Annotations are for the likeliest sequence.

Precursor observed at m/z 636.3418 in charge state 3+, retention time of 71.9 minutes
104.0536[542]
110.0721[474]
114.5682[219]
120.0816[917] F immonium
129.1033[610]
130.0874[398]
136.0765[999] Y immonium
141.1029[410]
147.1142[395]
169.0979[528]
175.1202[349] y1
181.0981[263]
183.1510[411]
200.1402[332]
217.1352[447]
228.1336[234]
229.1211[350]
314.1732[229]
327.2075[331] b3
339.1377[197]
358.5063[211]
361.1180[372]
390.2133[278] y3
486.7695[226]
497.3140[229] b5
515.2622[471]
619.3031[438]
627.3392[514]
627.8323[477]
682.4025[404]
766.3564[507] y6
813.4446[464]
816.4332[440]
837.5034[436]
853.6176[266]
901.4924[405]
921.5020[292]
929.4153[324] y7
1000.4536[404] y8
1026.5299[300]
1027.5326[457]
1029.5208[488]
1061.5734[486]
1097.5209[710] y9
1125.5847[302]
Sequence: VNLAVITVPAYFNDSQR 0.99
Elemental formula: C86H135N23O26
Calculated mass: 1905.9949 Da
Intensity explained: 27%
From protein: Iron-sulfur cluster biogenesis chaperone, mitochondrial (SSQ1, Q05931)
Neutral mass: 1906.004 Da

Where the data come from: The sample was prepared from Saccharomyces cerevisiae. The study screens AMPylated (and phosphorylated) proteins in yeast mitochondria from wild-type cells and cells lacking the SelO-family AMPylase Fmp40. Percoll-purified mitochondria from both strains were analysed label-free, alongside Trx3-myc pull-downs from both backgrounds. A role for Atp16 serine 29 modification in ATP synthase coupling was then tested with point mutants. Conditions of this sample: material: mitochondria; genotype: wild type; method: Orbitrap Exploris 480, DDA positive mode. The protease used was trypsin. Precursor fragmentation: HCD.